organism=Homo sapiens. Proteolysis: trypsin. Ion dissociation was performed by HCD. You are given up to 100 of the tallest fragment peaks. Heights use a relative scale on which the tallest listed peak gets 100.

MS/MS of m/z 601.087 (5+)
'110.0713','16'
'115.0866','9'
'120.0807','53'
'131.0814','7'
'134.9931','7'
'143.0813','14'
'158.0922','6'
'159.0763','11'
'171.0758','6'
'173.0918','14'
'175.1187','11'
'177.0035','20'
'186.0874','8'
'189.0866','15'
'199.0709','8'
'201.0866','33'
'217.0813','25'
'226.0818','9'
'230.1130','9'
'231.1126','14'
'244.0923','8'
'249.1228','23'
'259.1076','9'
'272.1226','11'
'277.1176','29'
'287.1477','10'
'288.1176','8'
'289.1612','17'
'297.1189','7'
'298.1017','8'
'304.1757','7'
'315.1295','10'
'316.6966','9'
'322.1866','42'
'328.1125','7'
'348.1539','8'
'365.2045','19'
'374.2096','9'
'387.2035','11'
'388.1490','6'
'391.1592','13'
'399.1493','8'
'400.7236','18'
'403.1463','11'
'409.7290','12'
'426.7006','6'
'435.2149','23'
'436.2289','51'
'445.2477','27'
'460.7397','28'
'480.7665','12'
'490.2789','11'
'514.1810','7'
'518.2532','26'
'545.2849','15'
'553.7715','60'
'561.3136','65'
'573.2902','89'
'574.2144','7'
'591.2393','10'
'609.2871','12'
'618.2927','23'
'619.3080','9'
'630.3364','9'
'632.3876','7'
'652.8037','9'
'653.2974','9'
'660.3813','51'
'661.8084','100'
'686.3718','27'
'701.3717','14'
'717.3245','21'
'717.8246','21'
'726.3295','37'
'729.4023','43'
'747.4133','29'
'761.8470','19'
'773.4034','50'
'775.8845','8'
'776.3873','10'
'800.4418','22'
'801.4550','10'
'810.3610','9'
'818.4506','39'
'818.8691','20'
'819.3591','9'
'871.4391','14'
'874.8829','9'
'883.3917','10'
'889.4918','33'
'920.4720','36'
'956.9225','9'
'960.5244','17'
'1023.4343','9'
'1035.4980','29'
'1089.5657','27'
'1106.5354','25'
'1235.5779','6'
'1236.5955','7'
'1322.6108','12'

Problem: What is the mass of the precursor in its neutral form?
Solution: Subtract 1.00728 from the m/z and multiply the result by 5: 3000.399 Da.

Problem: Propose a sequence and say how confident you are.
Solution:
- ALHPAAVSAAAEFENAESEADFSIHFNR - 99%

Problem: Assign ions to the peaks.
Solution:
* 175.1187 = y1
* 289.1612 = y2
* 436.2289 = y3
* 573.2902 = y4
* 287.1477 = y4++
* 686.3718 = y5
* 773.4034 = y6
* 387.2035 = y6++
* 920.4720 = y7
* 460.7397 = y7++
* 1035.4980 = y8
* 518.2532 = y8++
* 1106.5354 = y9
* 553.7715 = y9++
* 1235.5779 = y10
* 618.2927 = y10++
* 1322.6108 = y11
* 661.8084 = y11++
* 726.3295 = y12++
* 761.8470 = y13++
* 818.8691 = y14++
* 883.3917 = y15++
* 956.9225 = y16++
* 322.1866 = b3
* 490.2789 = b5
* 561.3136 = b6
* 660.3813 = b7
* 747.4133 = b8
* 374.2096 = b8++
* 818.4506 = b9
* 409.7290 = b9++
* 889.4918 = b10
* 445.2477 = b10++
* 960.5244 = b11
* 480.7665 = b11++
* 1089.5657 = b12
* 545.2849 = b12++
* 775.8845 = b16++
* 158.0922 = y1-NH3
* 609.2871 = y10-H2O++
* 652.8037 = y11-H2O++
* 653.2974 = y11-NH3++
* 717.3245 = y12-H2O++
* 810.3610 = y14-NH3++
* 874.8829 = y15-NH3++
* 304.1757 = b3-H2O
* 729.4023 = b8-H2O
* 365.2045 = b8-H2O++
* 800.4418 = b9-H2O
* 400.7236 = b9-H2O++
* 632.3876 = a7
* 115.0866 = internal AA-CO
* 131.0814 = internal SA-CO
* 143.0813 = internal AA
* 159.0763 = internal SA
* 173.0918 = internal AE-CO
* 186.0874 = internal NA
* 189.0866 = internal ES-CO
* 199.0709 = internal ES-H2O
* 201.0866 = internal AE
* 217.0813 = internal ES
* 226.0818 = internal EN-H2O
* 230.1130 = internal SAA
* 244.0923 = internal EN
* 249.1228 = internal EF-CO
* 259.1076 = internal EF-H2O
* 272.1226 = internal AAE
* 277.1176 = internal EF
* 288.1176 = internal AES
* 297.1189 = internal ENA-H2O
* 315.1295 = internal ENA
* 348.1539 = internal AEF
* 391.1592 = internal FEN
* 403.1463 = internal SEAD
* 110.0713 = immonium H
* 120.0807 = immonium F
* 717.8246 = y12-H2O++ M+1
* 776.3873 = b16++ M+1

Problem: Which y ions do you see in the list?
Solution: y1, y2, y3, y4, y5, y6, y7, y8, y9, y10, y11, y12, y13, y14, y15 and y16.